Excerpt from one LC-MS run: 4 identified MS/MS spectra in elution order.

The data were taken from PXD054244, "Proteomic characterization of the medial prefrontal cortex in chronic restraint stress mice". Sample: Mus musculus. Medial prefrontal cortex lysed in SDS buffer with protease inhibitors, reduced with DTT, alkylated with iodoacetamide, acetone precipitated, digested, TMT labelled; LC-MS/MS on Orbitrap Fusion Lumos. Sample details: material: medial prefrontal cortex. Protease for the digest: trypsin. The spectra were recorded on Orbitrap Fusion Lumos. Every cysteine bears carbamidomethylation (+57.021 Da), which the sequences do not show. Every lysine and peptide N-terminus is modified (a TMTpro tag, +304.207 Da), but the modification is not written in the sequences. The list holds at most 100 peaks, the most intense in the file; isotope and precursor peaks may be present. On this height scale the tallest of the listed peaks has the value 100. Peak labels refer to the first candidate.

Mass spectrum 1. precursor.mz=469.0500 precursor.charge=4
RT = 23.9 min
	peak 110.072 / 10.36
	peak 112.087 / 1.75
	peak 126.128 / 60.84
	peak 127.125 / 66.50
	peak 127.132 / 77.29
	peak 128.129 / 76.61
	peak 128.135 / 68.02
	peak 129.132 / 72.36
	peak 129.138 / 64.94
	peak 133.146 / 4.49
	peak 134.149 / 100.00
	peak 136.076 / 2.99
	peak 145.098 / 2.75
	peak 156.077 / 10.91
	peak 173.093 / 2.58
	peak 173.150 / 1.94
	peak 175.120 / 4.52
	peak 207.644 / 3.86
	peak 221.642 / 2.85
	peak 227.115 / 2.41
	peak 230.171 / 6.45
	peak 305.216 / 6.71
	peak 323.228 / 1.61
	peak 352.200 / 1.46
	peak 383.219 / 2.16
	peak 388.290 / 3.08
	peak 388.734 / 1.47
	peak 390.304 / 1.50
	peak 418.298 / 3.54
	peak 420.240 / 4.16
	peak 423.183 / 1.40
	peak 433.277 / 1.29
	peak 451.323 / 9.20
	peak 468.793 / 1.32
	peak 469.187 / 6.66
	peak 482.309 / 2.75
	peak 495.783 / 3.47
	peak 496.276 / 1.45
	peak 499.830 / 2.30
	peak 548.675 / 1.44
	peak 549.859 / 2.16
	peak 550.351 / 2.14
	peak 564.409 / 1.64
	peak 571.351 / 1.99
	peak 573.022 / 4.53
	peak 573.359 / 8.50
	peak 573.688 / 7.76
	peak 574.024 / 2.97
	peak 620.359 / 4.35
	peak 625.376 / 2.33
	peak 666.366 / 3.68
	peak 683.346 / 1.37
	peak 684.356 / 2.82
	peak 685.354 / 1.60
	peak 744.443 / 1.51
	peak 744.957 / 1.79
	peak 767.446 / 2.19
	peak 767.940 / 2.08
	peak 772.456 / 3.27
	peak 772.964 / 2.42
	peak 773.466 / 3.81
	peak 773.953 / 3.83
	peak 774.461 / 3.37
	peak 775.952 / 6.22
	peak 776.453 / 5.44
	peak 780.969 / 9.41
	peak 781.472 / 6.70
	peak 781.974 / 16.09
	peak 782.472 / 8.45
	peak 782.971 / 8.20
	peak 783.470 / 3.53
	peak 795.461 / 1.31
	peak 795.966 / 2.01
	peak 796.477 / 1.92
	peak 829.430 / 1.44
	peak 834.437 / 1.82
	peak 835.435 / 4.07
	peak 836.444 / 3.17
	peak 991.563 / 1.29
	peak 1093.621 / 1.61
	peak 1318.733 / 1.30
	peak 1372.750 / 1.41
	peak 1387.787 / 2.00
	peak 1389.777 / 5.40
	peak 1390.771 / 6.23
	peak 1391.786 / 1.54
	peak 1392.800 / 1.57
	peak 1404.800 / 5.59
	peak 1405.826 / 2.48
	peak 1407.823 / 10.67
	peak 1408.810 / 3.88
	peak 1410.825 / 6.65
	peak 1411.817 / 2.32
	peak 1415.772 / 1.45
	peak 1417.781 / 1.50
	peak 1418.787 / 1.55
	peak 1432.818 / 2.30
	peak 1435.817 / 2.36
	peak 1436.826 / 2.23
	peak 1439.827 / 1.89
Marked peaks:
ion	m/z
immonium R-NH3	112.087
tag reporter	126.128
tag reporter	127.125
tag reporter	127.132
tag reporter	128.129
tag reporter	128.135
tag reporter	129.132
tag reporter	129.138
tag reporter	133.146
tag reporter	134.149
cleaved tag	305.216
b4²⁺	388.734
a1	390.304
b1	418.298
y1	451.323
b6²⁺	495.783
y3²⁺	499.830
b3	620.359
b7-NH3	1405.826
Top candidate: LSDRVDKK (prob. 90%)
Mods: only the fixed ones
Elemental formula: C64[13C]21H148N16[15N]6O23
Matched intensity: 68%
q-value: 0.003
Source protein: Glyoxylate reductase/hydroxypyruvate reductase (Grhpr, Q91Z53)
Position in protein: 59-66
Taxon: Mus musculus
Measured neutral mass: 1872.171 Da
Stretches of unproven order: S2-D3

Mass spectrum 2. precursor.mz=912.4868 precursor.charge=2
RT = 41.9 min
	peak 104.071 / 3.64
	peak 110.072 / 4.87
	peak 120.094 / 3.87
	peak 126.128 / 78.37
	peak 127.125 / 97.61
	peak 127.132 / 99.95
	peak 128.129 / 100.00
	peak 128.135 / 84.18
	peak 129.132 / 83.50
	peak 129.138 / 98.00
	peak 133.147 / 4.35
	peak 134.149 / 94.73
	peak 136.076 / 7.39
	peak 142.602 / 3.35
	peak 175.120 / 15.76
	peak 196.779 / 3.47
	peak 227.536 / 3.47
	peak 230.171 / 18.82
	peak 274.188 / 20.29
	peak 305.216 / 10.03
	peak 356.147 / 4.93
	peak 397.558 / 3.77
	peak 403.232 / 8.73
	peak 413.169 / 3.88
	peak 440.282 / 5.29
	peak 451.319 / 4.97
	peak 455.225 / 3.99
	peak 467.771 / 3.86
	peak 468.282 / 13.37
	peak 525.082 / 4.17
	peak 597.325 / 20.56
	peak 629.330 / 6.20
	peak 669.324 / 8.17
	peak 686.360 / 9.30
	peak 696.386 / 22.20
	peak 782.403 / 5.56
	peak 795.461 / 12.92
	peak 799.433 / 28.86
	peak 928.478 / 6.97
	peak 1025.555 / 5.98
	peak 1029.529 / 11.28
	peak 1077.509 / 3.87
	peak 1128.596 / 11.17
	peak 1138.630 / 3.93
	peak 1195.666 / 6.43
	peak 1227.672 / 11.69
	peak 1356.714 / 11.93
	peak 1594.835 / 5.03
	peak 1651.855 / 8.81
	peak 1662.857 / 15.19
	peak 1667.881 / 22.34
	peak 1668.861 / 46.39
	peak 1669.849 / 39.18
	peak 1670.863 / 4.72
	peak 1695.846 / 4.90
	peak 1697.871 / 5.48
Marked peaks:
ion	m/z
tag reporter	126.128
tag reporter	127.125
tag reporter	127.132
tag reporter	128.129
tag reporter	128.135
tag reporter	129.132
tag reporter	129.138
tag reporter	133.147
tag reporter	134.149
immonium Y	136.076
y1	175.120
y2	274.188
cleaved tag	305.216
int. PEE	356.147
y3	403.232
int. GPEE	413.169
a1	440.282
b1	468.282
b2	597.325
y5	629.330
y6-NH3	669.324
y6	686.360
b3	696.386
y7-NH3	782.403
b4	795.461
y7	799.433
y8	928.478
b6	1025.555
y9	1029.529
y10	1128.596
b7	1138.630
b8	1195.666
y11	1227.672
y12	1356.714
Top candidate: YEVVTELGPEEVR (prob. 90%)
Mods: only the fixed ones
Elemental formula: C75[13C]7H131N17[15N]2O27
Matched intensity: 82%
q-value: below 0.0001
Source protein: DDHD domain containing 1 (Ddhd1, F8WIJ5)
Position in protein: 144-156
Taxon: Mus musculus
Measured neutral mass: 1822.959 Da
Stretches of unproven order: P9-E10

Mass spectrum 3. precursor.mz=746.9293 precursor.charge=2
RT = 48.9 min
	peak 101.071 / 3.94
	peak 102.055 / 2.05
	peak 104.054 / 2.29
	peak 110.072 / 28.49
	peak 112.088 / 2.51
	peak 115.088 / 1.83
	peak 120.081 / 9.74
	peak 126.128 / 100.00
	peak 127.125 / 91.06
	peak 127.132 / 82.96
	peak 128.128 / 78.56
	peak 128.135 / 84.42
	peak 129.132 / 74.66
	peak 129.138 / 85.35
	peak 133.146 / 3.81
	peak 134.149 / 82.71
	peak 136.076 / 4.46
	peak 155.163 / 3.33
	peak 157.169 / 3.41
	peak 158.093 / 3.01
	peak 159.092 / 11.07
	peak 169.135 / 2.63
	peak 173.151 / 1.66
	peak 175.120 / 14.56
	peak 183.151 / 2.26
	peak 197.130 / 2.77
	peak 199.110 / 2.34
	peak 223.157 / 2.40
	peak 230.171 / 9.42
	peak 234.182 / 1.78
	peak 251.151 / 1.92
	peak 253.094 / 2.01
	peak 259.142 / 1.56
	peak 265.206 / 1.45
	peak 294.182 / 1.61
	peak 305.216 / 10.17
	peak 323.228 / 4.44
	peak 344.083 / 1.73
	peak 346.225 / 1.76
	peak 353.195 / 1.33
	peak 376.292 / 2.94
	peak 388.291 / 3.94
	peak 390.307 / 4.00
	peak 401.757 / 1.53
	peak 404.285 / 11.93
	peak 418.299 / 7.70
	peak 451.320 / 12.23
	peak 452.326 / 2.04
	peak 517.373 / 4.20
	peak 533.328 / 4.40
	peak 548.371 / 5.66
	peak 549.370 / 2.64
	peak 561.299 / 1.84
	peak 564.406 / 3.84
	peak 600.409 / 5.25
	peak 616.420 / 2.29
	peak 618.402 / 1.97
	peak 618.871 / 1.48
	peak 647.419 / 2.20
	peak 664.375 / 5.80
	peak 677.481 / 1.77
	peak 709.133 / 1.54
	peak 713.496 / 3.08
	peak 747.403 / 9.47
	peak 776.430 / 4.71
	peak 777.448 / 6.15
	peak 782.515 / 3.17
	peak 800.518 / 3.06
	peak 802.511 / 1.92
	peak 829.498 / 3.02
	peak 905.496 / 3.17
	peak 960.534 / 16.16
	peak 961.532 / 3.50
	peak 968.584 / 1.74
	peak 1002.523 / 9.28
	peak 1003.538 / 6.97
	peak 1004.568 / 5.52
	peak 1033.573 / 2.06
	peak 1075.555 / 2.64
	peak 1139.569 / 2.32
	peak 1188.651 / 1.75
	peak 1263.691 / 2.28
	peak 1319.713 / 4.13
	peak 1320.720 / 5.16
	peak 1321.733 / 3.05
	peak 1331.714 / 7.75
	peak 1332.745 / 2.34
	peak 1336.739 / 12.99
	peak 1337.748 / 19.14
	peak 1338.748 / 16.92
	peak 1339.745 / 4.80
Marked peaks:
ion	m/z
immonium Q	101.071
immonium M	104.054
immonium R-NH3	112.088
tag reporter	126.128
tag reporter	127.125
tag reporter	127.132
tag reporter	128.128
tag reporter	128.135
tag reporter	129.132
tag reporter	129.138
tag reporter	133.146
tag reporter	134.149
y1-NH3	158.093
y1	175.120
y2-NH3	259.142
cleaved tag	305.216
a1	390.307
b1	418.299
b2	533.328
b3	664.375
b4	777.448
y7	829.498
b5	905.496
y8	960.534
y8+i	961.532
b6	1033.573
y9	1075.555
Top candidate: LDMLQQIATR (prob. 99%)
Mods: only the fixed ones
Elemental formula: C58[13C]7H114N16[15N]2O19S
Matched intensity: 72%
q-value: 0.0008
Source protein: Dystonin (Dst, Q91ZU6)
Position in protein: 383-392
Taxon: Mus musculus
Measured neutral mass: 1491.844 Da
Stretches of unproven order: I7-T9

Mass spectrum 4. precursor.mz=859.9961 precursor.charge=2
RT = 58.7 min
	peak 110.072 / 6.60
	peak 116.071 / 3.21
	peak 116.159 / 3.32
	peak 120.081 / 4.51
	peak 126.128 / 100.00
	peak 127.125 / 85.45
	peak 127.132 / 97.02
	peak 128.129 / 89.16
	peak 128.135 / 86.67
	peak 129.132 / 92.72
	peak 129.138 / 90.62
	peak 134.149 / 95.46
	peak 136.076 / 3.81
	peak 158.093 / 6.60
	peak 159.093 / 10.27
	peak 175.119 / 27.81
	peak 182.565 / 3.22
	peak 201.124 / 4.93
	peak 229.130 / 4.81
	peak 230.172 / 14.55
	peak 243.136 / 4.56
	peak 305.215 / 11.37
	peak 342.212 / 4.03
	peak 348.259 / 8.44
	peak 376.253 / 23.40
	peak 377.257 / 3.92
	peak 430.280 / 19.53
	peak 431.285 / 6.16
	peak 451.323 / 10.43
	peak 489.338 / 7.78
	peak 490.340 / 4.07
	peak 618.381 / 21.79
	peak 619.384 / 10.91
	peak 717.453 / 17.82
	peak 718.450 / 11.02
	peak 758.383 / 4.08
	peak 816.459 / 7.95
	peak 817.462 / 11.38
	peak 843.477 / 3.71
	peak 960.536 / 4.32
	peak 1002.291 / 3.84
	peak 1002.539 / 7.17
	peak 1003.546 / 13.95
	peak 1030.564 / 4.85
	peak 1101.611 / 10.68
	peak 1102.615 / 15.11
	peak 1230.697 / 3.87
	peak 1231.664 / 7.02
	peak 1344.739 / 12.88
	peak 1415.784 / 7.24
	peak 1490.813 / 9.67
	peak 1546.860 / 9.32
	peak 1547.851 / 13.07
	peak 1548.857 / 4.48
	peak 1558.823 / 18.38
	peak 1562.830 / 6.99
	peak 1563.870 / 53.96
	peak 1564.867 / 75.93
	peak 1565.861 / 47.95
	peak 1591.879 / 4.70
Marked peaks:
ion	m/z
tag reporter	126.128
tag reporter	127.125
tag reporter	127.132
tag reporter	128.129
tag reporter	128.135
tag reporter	129.132
tag reporter	129.138
tag reporter	134.149
y1-NH3	158.093
immonium W	159.093
y1	175.119
y2-NH3	229.130
cleaved tag	305.215
y3-NH3	342.212
a1	348.259
b1	376.253
b1+i	377.257
y4	430.280
y4+i	431.285
b2	489.338
b2+i	490.340
b3	618.381
b3+i	619.384
b4	717.453
b4+i	718.450
y8	816.459
y9	1002.539
y10	1101.611
Top candidate: ALEVWGSLEALAR (prob. 99%)
Mods: only the fixed ones
Elemental formula: C72[13C]7H128N18[15N]2O22
Matched intensity: 71%
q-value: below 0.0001
Source protein: Proton-coupled zinc antiporter SLC30A9, mitochondrial (Slc30a9, Q5IRJ6)
Position in protein: 176-188
Taxon: Mus musculus
Measured neutral mass: 1717.978 Da
Stretches of unproven order: G6-E9, A10-A12